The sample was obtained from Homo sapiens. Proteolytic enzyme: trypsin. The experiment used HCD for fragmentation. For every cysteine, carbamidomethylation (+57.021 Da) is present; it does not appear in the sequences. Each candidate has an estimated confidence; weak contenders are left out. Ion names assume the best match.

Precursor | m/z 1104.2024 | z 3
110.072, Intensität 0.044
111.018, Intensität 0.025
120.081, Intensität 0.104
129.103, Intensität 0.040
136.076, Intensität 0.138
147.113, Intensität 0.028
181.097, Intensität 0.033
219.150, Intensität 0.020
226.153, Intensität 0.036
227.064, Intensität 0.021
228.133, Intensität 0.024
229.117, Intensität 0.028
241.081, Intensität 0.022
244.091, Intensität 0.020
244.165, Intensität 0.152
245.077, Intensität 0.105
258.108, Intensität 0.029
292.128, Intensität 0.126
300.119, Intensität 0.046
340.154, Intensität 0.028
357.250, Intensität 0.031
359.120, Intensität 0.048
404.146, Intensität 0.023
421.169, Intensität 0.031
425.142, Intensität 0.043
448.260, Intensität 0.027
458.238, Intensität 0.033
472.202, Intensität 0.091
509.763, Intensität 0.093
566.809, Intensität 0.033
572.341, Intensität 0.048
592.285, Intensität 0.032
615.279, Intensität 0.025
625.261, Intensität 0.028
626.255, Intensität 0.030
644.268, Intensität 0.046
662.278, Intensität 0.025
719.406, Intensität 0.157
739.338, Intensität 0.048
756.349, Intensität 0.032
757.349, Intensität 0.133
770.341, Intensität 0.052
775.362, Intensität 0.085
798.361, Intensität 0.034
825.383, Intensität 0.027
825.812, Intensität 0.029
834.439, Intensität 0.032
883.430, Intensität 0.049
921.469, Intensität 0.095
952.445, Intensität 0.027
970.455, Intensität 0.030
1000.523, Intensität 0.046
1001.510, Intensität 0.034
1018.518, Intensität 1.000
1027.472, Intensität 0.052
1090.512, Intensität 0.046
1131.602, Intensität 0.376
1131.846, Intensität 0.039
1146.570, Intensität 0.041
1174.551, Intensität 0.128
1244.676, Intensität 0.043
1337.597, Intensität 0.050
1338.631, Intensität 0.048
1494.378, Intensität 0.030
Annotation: 147.113 y1 +K, 244.165 y2 +P, 357.250 y3 +L, 572.341 y6 +GGT, 719.406 y7 +F, 834.439 y8 +D, 921.469 y9 +S, 1018.518 y10 +P, 509.763 y10²⁺, 1131.602 y11 +L, 1244.676 y12 +I, 770.341 b7, 883.430 b8 +L, 970.455 b9 +S, 1027.472 b10 +G, 1174.551 b11 +F, 1337.597 b12 +Y, 129.103 y1-H2O, 226.153 y2-H2O, 1000.523 y10-H2O, 1001.510 y10-NH3, 952.445 b9-H2O, 219.150 a2, 227.064 internal-DE-H2O, 228.133 internal-NI, 229.117 internal-DL, 244.091 internal-EN, 245.077 internal-DE, 258.108 internal-QE, 292.128 internal-YQ, 300.119 internal-PSD, 359.120 internal-DEN, 421.169 internal-YQE, 425.142 internal-HGDD, 472.202 internal-IDEN, 110.072 H immonium, 120.081 F immonium, 136.076 Y immonium
Interpretation: VFVHGDDLSGFYQEIDENILPSDFGGTLPK as its M+1 isotope, probability 0.90
Formula: C151H221N35O49; Calculated monoisotopic mass: 3308.5877 Da; Explained intensity: 78%; Bonds covered: 16 of 29; Source protein: Retinaldehyde-binding protein 1 (RLBP1, P12271); Precursor neutral mass: 3309.585 Da (M+1 peak); Order taken from the database: V1-D7, Q13-N18, G25-T27